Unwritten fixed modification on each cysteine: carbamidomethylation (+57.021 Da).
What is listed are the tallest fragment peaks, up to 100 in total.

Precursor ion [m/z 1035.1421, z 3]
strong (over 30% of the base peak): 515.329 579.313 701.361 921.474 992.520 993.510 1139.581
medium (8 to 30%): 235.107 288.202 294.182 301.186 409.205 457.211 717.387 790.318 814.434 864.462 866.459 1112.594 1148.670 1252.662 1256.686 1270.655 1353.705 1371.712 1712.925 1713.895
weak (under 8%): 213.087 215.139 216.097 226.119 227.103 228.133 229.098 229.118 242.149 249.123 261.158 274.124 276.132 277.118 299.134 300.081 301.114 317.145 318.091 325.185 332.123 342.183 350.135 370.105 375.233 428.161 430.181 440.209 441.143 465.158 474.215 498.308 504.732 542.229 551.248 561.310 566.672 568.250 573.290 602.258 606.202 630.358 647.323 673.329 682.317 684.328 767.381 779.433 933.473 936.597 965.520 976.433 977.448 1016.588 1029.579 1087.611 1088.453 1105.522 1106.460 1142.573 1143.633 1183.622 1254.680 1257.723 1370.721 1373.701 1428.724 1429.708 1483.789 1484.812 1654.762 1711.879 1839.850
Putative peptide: QSTPSCTCLAWSADGQTLFAGFSDNLIR (very likely, 90%)
Share of listed intensity explained: 38%; Bonds covered: 13 of 27; Residues whose order the peaks leave open: Q1-S2, P4-A10, W11-Q16, N25-L26, I27-R28
Peaks accounted for: b2 (216.10), int(FAG) (276.13), y2 (288.20), b3-18 (299.13), int(DGQ) (301.11), b3 (317.15), int(FSD-18) (332.12), int(FSD) (350.14), y4-17 (498.31), y4 (515.33), int(PSCTC) (606.20), y5 (630.36), y6 (717.39), y7 (864.46), y8 (921.47), y9 (992.52), b10-18 (1088.45), b10 (1106.46), y10 (1139.58), y11 (1252.66), y12 (1353.71)

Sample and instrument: The sample was prepared from Schistosoma mansoni. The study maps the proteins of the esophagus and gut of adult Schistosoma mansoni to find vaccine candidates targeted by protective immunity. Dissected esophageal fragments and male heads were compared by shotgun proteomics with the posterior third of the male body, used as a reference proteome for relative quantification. Sample conditions: material: male head; time: adult, 45 days after mouse infection; sex: male. Peptides were produced with trypsin as the protease.